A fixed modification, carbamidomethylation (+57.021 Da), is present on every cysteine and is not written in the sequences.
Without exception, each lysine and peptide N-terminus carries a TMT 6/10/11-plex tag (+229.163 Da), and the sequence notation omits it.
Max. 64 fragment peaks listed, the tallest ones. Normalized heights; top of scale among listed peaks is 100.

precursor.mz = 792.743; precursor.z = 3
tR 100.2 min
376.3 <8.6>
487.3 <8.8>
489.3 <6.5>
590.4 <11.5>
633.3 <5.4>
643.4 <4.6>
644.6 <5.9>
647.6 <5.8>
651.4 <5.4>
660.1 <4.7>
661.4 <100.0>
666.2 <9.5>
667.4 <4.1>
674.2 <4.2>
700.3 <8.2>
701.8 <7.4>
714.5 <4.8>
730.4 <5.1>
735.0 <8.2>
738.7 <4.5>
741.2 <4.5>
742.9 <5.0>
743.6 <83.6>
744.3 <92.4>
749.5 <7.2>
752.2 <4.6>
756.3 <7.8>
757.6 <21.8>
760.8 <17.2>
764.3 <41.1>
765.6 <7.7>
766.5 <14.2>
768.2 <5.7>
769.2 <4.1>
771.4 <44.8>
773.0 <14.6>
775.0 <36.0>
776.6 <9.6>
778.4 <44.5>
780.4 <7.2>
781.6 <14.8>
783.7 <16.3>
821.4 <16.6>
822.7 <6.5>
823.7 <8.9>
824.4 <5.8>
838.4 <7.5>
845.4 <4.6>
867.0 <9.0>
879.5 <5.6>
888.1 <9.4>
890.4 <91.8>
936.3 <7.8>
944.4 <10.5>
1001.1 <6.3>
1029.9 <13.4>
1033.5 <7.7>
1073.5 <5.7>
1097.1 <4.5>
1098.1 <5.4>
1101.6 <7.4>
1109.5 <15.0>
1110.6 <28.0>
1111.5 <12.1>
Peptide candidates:
#1 CWAQDPAERPDFGQIK	confident
Modifications: only the fixed ones
Molecular formula: C100[13C]8H164N26[15N]2O30S
Cleavages seen: 7 of 15
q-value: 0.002
Organism: Homo sapiens
Order not fixed by the main ion series: C1-D5, P6-A7, E8-R9, P10-D11, G13-Q14
What each peak is: y1 = 376.3 | y2 = 489.3 | y9++ = 660.1 | y4 = 674.2 | y11-H2O++ = 735.0 | y11++ = 744.3 | b11++ = 778.4 | y5 = 821.4 | b5 = 890.4 | b14++ = 944.4 | y7 = 1033.5

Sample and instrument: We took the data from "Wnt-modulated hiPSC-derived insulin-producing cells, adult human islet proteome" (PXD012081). The sample was prepared from Homo sapiens. Experimental condition: run type: fraction series; material: hiPSC-derived pancreatic endocrine cells and adult pancreatic islets (mixed in TMT pool); extract: basic pH reversed-phase peptide fraction. The digesting enzyme was trypsin. Acquisition: CID on Orbitrap Fusion. Fragment masses are of low resolution, good to about 0.5 m/z.